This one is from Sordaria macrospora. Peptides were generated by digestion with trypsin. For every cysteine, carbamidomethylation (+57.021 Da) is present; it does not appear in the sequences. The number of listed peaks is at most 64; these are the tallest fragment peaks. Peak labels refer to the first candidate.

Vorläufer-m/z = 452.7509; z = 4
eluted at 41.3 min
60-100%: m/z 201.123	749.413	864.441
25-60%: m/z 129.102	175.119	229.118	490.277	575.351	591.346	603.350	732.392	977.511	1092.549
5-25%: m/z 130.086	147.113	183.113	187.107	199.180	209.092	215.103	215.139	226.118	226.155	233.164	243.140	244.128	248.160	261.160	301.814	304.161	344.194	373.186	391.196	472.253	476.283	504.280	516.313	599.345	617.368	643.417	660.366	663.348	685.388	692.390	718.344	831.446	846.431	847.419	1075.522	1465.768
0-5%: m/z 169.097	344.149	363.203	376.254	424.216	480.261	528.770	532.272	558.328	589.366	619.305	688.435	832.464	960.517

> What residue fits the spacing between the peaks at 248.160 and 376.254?
The gap equals 128.094 and corresponds to lysine (K), which has a residue mass of 128.095.

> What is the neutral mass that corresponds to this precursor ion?
1806.974 Da, obtained as 4 × (m/z − 1.00728).

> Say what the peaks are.
  147.113 y_1 +K
  248.160 y_2 +T
  376.254 y_3 +K
  591.346 y_5 +TN
  692.390 y_6 +T
  749.413 y_7 +G
  864.441 y_8 +D
  977.511 y_9 +L
  1092.549 y_10 +D
  1465.768 y_13 +FLI
  215.103 b_2 +VD
  603.350 b_5 +KFL
  831.446 b_7 +ID
  129.102 y_1-H2O
  130.086 y_1-NH3
  732.392 y_7-NH3
  846.431 y_8-H2O
  847.419 y_8-NH3
  424.216 y_8-NH3(2+)
  480.261 y_9-H2O(2+)
  1075.522 y_10-NH3
  472.253 b_4-H2O
  187.107 a_2
  575.351 a_5
  201.123 int(ID-CO)
  229.118 int(ID)
  233.164 int(FL-CO)
  244.128 int(DK)
  261.160 int(FL)
  344.194 int(TNK)
  391.196 int(DKF)
  504.280 int(DKFL)

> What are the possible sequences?
#1 VDKFLIDLDGTTNKTK | 0.99

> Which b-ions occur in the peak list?
b2, b5 and b7.

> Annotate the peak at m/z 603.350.
The ion at m/z 603.350 is b_5, corresponding to the first 5 residues (VDKFL), charge 1+.

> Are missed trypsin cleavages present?
The number of missed sites is 2: after K3 and K14.